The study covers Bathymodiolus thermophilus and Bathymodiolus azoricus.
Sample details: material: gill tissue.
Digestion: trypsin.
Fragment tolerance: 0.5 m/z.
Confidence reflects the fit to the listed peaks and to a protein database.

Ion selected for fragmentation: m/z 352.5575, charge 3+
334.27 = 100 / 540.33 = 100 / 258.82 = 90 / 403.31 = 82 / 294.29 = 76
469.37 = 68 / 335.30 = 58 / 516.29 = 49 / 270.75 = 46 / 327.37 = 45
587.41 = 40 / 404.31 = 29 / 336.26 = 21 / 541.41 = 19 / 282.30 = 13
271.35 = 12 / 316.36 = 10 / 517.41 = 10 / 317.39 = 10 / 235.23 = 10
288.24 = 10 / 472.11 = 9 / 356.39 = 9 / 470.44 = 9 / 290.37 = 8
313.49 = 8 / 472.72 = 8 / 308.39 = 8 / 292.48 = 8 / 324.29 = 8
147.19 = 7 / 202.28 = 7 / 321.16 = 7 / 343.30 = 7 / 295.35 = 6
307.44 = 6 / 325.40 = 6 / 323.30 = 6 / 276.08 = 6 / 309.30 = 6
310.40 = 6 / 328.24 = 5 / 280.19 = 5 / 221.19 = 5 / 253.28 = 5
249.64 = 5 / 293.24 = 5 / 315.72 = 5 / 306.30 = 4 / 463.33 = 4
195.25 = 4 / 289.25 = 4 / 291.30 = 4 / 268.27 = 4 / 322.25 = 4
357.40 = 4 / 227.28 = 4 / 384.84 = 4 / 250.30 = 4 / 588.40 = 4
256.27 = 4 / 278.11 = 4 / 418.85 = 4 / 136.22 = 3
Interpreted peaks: {"288.24": "y(2)", "403.31": "y(3)", "516.29": "y(4)", "258.82": "y(4)²⁺", "587.41": "y(5)", "294.29": "y(5)²⁺", "356.39": "b(4)", "469.37": "b(5)", "235.23": "b(5)²⁺", "540.33": "b(6)", "270.75": "b(6)²⁺", "327.37": "b(7)²⁺", "404.31": "y(3) isotope", "470.44": "b(5) isotope", "517.41": "y(4) isotope", "541.41": "b(6) isotope", "588.40": "y(5) isotope"}
Shortlist:
1. KGGIIAIDLR: 95%
Mods: none
Formula: C47H86N14O13
Monoisotopic mass: 1054.6499 Da
Bonds covered: 5 of 9
Measured neutral mass: 1054.651 Da
Order not fixed by the main ion series: K1-I4, L9-R10